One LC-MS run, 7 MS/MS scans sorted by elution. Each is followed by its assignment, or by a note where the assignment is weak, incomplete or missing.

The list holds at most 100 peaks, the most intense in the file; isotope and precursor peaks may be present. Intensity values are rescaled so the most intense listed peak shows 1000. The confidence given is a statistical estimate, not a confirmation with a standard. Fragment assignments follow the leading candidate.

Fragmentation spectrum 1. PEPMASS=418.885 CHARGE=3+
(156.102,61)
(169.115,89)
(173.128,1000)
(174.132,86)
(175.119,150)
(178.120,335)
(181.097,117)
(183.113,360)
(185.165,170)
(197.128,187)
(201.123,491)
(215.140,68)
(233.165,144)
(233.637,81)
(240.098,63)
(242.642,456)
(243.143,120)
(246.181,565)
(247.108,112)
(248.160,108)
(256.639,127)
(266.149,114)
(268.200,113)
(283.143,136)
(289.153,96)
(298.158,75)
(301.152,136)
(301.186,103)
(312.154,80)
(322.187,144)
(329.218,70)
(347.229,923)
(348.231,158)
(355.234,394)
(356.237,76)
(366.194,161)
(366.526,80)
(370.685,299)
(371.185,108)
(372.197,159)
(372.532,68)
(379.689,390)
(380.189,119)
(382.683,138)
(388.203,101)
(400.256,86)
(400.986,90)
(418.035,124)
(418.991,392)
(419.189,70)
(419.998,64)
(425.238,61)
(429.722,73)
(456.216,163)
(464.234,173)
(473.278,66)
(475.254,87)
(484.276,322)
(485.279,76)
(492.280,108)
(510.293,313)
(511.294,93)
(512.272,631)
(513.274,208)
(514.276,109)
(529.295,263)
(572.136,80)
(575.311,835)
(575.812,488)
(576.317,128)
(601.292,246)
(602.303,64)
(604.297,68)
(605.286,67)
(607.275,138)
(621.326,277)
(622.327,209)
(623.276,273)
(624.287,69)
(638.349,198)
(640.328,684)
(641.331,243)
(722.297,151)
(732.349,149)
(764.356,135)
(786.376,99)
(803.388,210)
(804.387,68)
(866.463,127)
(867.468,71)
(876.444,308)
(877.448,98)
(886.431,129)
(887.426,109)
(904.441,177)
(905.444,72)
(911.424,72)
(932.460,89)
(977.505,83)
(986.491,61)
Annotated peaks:
248.160,y_2 +TK
464.234,y_4 +SE
601.292,y_5 +H
301.152,y_5^2+
764.356,y_6 +Y
382.683,y_6^2+
911.424,y_7 +F
456.216,y_7^2+
201.123,a_2
Putative peptide: EVLFYHSETK picked at isotope +2
P(correct): 0.60
Other contenders: none

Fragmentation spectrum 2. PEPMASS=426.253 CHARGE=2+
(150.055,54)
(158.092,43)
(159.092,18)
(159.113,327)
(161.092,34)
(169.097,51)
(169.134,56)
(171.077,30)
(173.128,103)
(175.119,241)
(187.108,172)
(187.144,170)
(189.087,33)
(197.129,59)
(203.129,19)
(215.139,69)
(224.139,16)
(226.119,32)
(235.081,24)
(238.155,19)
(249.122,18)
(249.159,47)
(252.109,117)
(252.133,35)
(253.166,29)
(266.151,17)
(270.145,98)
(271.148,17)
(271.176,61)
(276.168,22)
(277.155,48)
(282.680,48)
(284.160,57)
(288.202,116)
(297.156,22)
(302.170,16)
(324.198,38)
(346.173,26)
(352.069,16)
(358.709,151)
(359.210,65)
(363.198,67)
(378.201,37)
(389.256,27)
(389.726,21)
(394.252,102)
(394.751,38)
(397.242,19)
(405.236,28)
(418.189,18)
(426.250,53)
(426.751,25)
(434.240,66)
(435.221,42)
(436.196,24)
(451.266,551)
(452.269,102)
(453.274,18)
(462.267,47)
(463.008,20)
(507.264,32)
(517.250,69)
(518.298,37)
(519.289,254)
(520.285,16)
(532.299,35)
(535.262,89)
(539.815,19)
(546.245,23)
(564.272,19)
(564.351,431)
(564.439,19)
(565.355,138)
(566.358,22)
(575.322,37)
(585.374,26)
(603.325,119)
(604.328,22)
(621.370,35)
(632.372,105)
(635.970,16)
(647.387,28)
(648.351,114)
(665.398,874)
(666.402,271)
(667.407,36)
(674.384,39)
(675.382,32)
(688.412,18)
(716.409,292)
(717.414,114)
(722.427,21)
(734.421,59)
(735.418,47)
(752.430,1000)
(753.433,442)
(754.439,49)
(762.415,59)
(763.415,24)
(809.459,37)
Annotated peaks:
175.119,y_1 +R
288.202,y_2 +L
451.266,y_3 +Y
564.351,y_4 +L
282.680,y_4^2+
665.398,y_5 +T
752.430,y_6 +S
187.108,b_2 +VS
158.092,y_1-NH3
271.176,y_2-NH3
434.240,y_3-NH3
647.387,y_5-H2O
324.198,y_5-H2O^2+
734.421,y_6-H2O
169.097,b_2-H2O
270.145,b_3-H2O
159.113,a_2
426.250,p^2+
161.092,internal ST-CO
171.077,internal ST-H2O
187.144,internal TL-CO
189.087,internal ST
197.129,internal TL-H2O
215.139,internal TL
249.159,internal LY-CO
277.155,internal LY
284.160,internal STL-H2O
302.170,internal STL
378.201,internal TLY
271.148,b_3-H2O isotope
426.751,p^2+ isotope
452.269,y_3 isotope
453.274,y_3 2nd isotope
565.355,y_4 isotope
566.358,y_4 2nd isotope
666.402,y_5 isotope
667.407,y_5 2nd isotope
735.418,y_6-H2O isotope
753.433,y_6 isotope
754.439,y_6 2nd isotope
Putative peptide: VSTLYLR
P(correct): 0.99
Other contenders: none
Mods: none
Elemental formula: C39H66N10O11
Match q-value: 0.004
Protein match: Uncharacterized protein (aq_199, O66578)

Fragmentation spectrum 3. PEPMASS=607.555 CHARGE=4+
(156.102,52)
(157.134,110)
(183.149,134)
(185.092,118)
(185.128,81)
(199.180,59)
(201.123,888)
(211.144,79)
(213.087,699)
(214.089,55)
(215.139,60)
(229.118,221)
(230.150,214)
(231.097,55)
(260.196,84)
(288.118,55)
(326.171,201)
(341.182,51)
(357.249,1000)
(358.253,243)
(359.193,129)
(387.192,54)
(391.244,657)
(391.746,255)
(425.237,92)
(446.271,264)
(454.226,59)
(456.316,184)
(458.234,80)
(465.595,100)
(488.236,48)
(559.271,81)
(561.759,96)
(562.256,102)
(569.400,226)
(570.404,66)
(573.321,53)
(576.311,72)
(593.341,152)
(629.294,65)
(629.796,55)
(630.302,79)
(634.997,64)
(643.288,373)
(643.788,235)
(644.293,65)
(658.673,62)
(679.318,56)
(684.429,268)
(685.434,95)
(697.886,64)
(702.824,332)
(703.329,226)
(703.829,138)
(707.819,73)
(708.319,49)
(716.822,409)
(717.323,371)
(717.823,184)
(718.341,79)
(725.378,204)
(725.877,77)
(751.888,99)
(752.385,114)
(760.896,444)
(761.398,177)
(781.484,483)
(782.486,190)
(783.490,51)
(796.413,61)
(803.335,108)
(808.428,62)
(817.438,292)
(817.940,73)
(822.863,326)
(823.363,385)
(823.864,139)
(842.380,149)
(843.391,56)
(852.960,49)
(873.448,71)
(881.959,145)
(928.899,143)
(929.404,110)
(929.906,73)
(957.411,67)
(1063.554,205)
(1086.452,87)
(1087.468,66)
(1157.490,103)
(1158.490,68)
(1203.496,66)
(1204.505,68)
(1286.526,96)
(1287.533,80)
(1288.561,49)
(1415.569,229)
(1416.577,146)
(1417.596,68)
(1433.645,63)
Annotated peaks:
260.196,y_2 +LK
357.249,y_3 +P
456.316,y_4 +V
569.400,y_5 +L
684.429,y_6 +D
781.484,y_7 +P
391.244,y_7^2+
230.150,b_2 +TK
359.193,b_3 +E
488.236,b_4 +E
559.271,b_5 +A
803.335,b_7 +ED
561.759,b_9^2+ +YR
643.288,b_10^2+ +Y
716.822,b_11^2+ +F
822.863,b_13^2+ +PD
928.899,b_15^2+ +PD
341.182,b_3-H2O
707.819,b_11-H2O^2+
326.171,internal PDL
425.237,internal PDLV
630.302,internal YRYF
358.253,y_3 isotope
391.746,y_7^2+ isotope
562.256,b_9^2+ isotope
570.404,y_5 isotope
643.788,b_10^2+ isotope
644.293,b_10^2+ 2nd isotope
685.434,y_6 isotope
708.319,b_11-H2O^2+ isotope
717.323,b_11^2+ isotope
717.823,b_11^2+ 2nd isotope
782.486,y_7 isotope
783.490,y_7 2nd isotope
823.363,b_13^2+ isotope
823.864,b_13^2+ 2nd isotope
929.404,b_15^2+ isotope
929.906,b_15^2+ 2nd isotope
Putative peptide: TKEEAEDYRYFPDPDLVPLK picked at isotope +2
P(correct): 0.99
Other contenders: none
Mods: none
Elemental formula: C111H165N25O36
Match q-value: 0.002
Protein match: Aspartyl/glutamyl-tRNA(Asn/Gln) amidotransferase subunit B (gatB, O66766)

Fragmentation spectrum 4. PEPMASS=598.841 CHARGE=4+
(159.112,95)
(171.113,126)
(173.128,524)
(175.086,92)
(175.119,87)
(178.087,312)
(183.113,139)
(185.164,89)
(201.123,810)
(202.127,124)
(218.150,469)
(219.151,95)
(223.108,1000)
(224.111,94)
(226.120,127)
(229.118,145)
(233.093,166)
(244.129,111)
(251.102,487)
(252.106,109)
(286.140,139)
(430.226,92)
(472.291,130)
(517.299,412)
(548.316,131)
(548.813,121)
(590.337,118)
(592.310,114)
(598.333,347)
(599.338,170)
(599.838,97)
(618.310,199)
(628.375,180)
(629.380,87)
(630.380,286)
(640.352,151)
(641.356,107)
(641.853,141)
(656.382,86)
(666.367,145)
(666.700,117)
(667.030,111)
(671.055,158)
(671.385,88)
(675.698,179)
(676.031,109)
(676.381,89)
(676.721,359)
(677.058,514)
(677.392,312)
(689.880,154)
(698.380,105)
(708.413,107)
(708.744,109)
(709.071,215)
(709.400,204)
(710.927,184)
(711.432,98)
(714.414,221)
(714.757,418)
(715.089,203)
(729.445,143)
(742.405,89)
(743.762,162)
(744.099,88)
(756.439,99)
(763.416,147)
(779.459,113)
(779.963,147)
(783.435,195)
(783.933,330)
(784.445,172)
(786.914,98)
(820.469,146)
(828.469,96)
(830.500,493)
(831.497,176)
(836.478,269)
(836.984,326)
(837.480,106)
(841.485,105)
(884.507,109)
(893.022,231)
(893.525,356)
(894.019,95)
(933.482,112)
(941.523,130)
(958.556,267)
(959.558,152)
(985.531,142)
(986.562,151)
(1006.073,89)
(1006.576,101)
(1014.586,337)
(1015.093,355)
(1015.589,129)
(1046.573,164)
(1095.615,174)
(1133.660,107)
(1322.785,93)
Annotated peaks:
218.150,y_2 +AK
517.299,y_5 +GLE
630.380,y_6 +I
729.445,y_7 +V
830.500,y_8 +T
958.556,y_9 +Q
1095.615,y_10 +H
548.316,y_10^2+
710.927,y_13^2+ +VLL
779.459,y_14^2+ +H
836.478,y_15^2+ +N
893.022,y_16^2+ +L
1014.586,y_19^2+ +GSV
676.721,y_19^3+
714.414,y_20^3+ +L
251.102,b_2 +YS
201.123,y_2-NH3
941.523,y_9-NH3
884.507,y_16-NH3^2+
1006.073,y_19-NH3^2+
233.093,b_2-H2O
640.352,b_12-NH3^2+
223.108,a_2
171.113,internal LG
226.120,internal GSV-H2O
244.129,internal GSV
202.127,y_2-NH3 isotope
219.151,y_2 isotope
224.111,a_2 isotope
252.106,b_2 isotope
548.813,y_10^2+ isotope
677.058,y_19^3+ isotope
677.392,y_19^3+ 2nd isotope
711.432,y_13^2+ isotope
779.963,y_14^2+ isotope
831.497,y_8 isotope
836.984,y_15^2+ isotope
837.480,y_15^2+ 2nd isotope
893.525,y_16^2+ isotope
894.019,y_16^2+ 2nd isotope
959.558,y_9 isotope
1006.576,y_19-NH3^2+ isotope
1015.093,y_19^2+ isotope
1015.589,y_19^2+ 2nd isotope
Putative peptide: YSLGSVLNHVLLHQTVIGLEAK picked at isotope +1
P(correct): 0.99
Other contenders: none
Mods: none
Elemental formula: C109H179N29O31
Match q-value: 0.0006
Protein match: Tryptophan synthase beta chain 2 (trpB2, O67409)

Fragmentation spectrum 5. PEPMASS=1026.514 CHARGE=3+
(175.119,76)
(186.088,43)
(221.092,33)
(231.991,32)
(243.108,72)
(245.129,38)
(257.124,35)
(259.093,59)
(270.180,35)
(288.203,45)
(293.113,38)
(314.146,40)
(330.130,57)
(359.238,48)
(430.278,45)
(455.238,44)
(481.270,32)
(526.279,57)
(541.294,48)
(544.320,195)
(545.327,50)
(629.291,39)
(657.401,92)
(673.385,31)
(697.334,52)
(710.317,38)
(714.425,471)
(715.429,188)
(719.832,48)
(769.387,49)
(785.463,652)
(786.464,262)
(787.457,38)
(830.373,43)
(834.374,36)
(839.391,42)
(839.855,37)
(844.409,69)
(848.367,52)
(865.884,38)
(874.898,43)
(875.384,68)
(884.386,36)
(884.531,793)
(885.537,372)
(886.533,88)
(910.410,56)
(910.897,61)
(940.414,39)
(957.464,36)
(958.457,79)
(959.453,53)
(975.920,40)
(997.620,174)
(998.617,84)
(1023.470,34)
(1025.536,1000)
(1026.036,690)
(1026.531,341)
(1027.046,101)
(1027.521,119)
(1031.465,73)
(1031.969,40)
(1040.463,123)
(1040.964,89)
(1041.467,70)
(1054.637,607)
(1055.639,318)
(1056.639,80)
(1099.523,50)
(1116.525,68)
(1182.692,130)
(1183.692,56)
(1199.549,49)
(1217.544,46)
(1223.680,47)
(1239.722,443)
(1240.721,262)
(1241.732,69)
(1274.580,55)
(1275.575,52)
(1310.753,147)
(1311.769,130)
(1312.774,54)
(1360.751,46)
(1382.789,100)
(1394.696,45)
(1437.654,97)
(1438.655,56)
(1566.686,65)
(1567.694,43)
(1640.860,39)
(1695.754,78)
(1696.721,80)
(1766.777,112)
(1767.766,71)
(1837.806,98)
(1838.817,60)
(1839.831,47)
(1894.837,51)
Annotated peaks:
175.119,y_1 +R
288.203,y_2 +L
359.238,y_3 +A
430.278,y_4 +A
544.320,y_5 +N
657.401,y_6 +I
714.425,y_7 +G
785.463,y_8 +A
884.531,y_9 +V
997.620,y_10 +I
1054.637,y_11 +G
1182.692,y_12 +Q
1239.722,y_13 +G
1310.753,y_14 +A
455.238,b_4
526.279,b_5 +A
697.334,b_7 +GN
844.409,b_8 +F
958.457,b_9 +N
1116.525,b_11 +GT
1274.580,b_13 +TG
1437.654,b_14 +Y
1566.686,b_15 +E
1695.754,b_16 +E
848.367,b_16^2+
1766.777,b_17 +A
1837.806,b_18 +A
1894.837,b_19 +G
1040.463,b_21^2+ +QG
1199.549,b_12-H2O
629.291,b_13-NH3^2+
710.317,b_14-H2O^2+
839.855,b_16-NH3^2+
874.898,b_17-H2O^2+
875.384,b_17-NH3^2+
910.410,b_18-H2O^2+
910.897,b_18-NH3^2+
1031.465,b_21-H2O^2+
186.088,internal GQ
221.092,internal GY
243.108,internal AGN
257.124,internal AGQ
259.093,internal EE
270.180,internal GIV
293.113,internal YE
314.146,internal AGQG
330.130,internal EEA
545.327,y_5 isotope
715.429,y_7 isotope
786.464,y_8 isotope
885.537,y_9 isotope
886.533,y_9 2nd isotope
959.453,b_9 isotope
998.617,y_10 isotope
1031.969,b_21-H2O^2+ isotope
1040.964,b_21^2+ isotope
1041.467,b_21^2+ 2nd isotope
1055.639,y_11 isotope
1056.639,y_11 2nd isotope
1183.692,y_12 isotope
1240.721,y_13 isotope
1241.732,y_13 2nd isotope
1275.575,b_13 isotope
1438.655,b_14 isotope
1567.694,b_15 isotope
1767.766,b_17 isotope
1838.817,b_18 isotope
1839.831,b_18 2nd isotope
Putative peptide: GLFHAGNFNGTTGYEEAAGQGIVAGINAALR picked at isotope +1
P(correct): 0.99
Other contenders: none
Mods: none
Elemental formula: C135H206N40O43
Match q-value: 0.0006
Protein match: tRNA uridine 5-carboxymethylaminomethyl modification enzyme MnmG (mnmG, O66962)

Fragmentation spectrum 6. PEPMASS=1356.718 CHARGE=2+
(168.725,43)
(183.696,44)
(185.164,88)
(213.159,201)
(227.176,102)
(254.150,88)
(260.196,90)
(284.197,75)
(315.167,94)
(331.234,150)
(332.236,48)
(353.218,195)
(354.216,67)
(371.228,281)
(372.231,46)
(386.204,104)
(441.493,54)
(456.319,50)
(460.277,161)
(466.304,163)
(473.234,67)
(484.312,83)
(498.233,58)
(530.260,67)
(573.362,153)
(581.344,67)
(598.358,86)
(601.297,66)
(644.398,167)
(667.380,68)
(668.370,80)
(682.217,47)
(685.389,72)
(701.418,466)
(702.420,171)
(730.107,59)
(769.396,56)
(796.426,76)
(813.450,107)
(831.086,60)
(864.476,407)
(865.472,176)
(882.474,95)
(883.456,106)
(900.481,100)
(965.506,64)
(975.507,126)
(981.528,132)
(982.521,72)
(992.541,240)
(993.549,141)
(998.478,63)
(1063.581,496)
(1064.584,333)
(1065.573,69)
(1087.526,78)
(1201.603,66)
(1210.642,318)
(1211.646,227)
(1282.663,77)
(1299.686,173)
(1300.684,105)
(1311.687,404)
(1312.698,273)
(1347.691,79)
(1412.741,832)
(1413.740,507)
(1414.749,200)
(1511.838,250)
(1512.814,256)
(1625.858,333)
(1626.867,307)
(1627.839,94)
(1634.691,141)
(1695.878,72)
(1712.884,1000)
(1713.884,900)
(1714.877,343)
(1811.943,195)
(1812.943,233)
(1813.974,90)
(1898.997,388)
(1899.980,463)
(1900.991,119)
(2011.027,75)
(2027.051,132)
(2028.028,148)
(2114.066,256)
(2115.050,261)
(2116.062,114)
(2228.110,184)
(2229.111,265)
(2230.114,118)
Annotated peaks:
260.196,y_2 +LK
331.234,y_3 +A
460.277,y_4 +E
573.362,y_5 +L
644.398,y_6 +A
701.418,y_7 +G
864.476,y_8 +Y
992.541,y_9 +Q
1063.581,y_10 +A
1210.642,y_11 +F
1311.687,y_12 +T
1412.741,y_13 +T
1625.858,y_15 +NV
1712.884,y_16 +S
1811.943,y_17 +V
1898.997,y_18 +S
2027.051,y_19 +Q
2114.066,y_20 +S
2228.110,y_21 +N
213.159,b_2 +VI
284.197,b_3 +A
371.228,b_4 +S
484.312,b_5 +L
598.358,b_6 +N
685.389,b_7 +S
813.450,b_8 +Q
900.481,b_9 +S
1299.686,b_13
2011.027,b_19
975.507,y_9-NH3
1695.878,y_16-NH3
353.218,b_4-H2O
466.304,b_5-H2O
667.380,b_7-H2O
668.370,b_7-NH3
796.426,b_8-NH3
882.474,b_9-H2O
883.456,b_9-NH3
981.528,b_10-H2O
1282.663,b_13-NH3
185.164,a_2
456.319,a_5
1347.691,p-NH3^2+
315.167,internal SLN
386.204,internal ASLN
332.236,y_3 isotope
372.231,b_4 isotope
702.420,y_7 isotope
865.472,y_8 isotope
993.549,y_9 isotope
1064.584,y_10 isotope
1211.646,y_11 isotope
1300.684,b_13 isotope
1312.698,y_12 isotope
1413.740,y_13 isotope
1414.749,y_13 2nd isotope
1626.867,y_15 isotope
1713.884,y_16 isotope
1714.877,y_16 2nd isotope
1812.943,y_17 isotope
2229.111,y_21 isotope
2230.114,y_21 2nd isotope
Putative peptide: VIASLNSQSVSNVTTFAQYGALEALK picked at isotope +1
P(correct): 0.99
Other contenders: none
Mods: none
Elemental formula: C120H195N31O40
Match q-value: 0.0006
Protein match: Probable aspartate/prephenate aminotransferase (aspC, O67781)

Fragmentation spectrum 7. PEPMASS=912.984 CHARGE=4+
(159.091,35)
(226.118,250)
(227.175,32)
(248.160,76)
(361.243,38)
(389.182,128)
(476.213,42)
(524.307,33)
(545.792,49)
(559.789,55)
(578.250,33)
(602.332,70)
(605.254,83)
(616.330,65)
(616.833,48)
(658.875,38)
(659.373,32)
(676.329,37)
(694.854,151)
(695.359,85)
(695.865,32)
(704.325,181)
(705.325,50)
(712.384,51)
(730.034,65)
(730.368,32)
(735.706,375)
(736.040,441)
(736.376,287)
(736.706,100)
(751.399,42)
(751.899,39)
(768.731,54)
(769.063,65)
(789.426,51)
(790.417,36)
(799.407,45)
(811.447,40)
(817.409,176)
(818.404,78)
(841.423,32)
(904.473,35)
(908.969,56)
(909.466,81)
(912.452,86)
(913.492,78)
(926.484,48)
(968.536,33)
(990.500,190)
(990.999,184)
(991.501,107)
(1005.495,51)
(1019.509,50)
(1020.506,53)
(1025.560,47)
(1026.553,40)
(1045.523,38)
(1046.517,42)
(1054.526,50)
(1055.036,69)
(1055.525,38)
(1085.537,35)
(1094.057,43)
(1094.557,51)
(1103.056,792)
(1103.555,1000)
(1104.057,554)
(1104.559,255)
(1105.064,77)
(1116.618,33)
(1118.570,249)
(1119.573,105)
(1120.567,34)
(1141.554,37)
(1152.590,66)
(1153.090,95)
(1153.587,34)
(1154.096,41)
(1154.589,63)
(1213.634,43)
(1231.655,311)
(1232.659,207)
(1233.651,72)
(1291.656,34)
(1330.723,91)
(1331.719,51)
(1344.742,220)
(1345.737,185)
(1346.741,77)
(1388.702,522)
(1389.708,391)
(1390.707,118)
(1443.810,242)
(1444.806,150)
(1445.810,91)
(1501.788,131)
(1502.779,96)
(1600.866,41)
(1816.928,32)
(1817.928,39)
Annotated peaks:
248.160,y_2 +TK
361.243,y_3 +L
524.307,y_4 +Y
712.384,y_6 +ST
811.447,y_7 +V
926.484,y_8 +D
1025.560,y_9 +V
1291.656,y_11 +HE
1388.702,y_12 +P
694.854,y_12^2+
1501.788,y_13 +L
751.399,y_13^2+
1600.866,y_14 +V
1816.928,y_16 +SE
908.969,y_16^2+
990.500,y_17^2+ +Y
1054.526,y_18^2+ +Q
1103.056,y_19^2+ +P
735.706,y_19^3+
1152.590,y_20^2+ +V
768.731,y_20^3+
904.473,b_8
1019.509,b_9 +D
1118.570,b_10 +V
559.789,b_10^2+
1231.655,b_11 +L
616.330,b_11^2+
1344.742,b_12 +L
1443.810,b_13 +V
909.466,y_8-NH3
1045.523,y_18-H2O^2+
1094.057,y_19-H2O^2+
1213.634,b_11-H2O
226.118,internal PQ
227.175,internal LL
389.182,internal PQY
476.213,internal PQYS
605.254,internal PQYSE
704.325,internal PQYSEV
616.833,b_11^2+ isotope
695.359,y_12^2+ isotope
695.865,y_12^2+ 2nd isotope
705.325,internal PQYSEV isotope
736.040,y_19^3+ isotope
736.376,y_19^3+ 2nd isotope
736.706,y_19^3+ 3rd isotope
751.899,y_13^2+ isotope
769.063,y_20^3+ isotope
990.999,y_17^2+ isotope
991.501,y_17^2+ 2nd isotope
1020.506,b_9 isotope
1055.036,y_18^2+ isotope
1094.557,y_19-H2O^2+ isotope
1103.555,y_19^2+ isotope
1104.057,y_19^2+ 2nd isotope
1104.559,y_19^2+ 3rd isotope
1119.573,b_10 isotope
1120.567,b_10 2nd isotope
1153.090,y_20^2+ isotope
1153.587,y_20^2+ 2nd isotope
1154.096,y_20^2+ 3rd isotope
1232.659,b_11 isotope
1345.737,b_12 isotope
1346.741,b_12 2nd isotope
1389.708,y_12 isotope
1390.707,y_12 2nd isotope
1444.806,b_13 isotope
1445.810,b_13 2nd isotope
1502.779,y_13 isotope
1817.928,y_16 isotope
Putative peptide: IKEGLTFDDVLLVPQYSEVLPHEVDVSTYLTK picked at isotope +1
P(correct): 0.99
Other contenders: none
Mods: none
Elemental formula: C168H263N37O53
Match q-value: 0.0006
Protein match: Inosine-5'-monophosphate dehydrogenase (guaB, O67820)

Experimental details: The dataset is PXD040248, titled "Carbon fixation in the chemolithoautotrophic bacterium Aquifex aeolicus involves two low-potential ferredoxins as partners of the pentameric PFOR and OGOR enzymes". Sample origin: Aquifex aeolicus. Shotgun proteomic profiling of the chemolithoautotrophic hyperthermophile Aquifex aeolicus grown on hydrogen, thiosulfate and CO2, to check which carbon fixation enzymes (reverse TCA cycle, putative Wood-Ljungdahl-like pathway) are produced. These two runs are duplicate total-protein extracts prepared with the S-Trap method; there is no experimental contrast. Conditions of this sample: strain: VF5; material: cells; medium: SME mineral medium with H2/CO2 and thiosulfate; time: late exponential phase; extract: soluble fraction. The proteins underwent trypsin digestion. Measured on Q Exactive (HCD).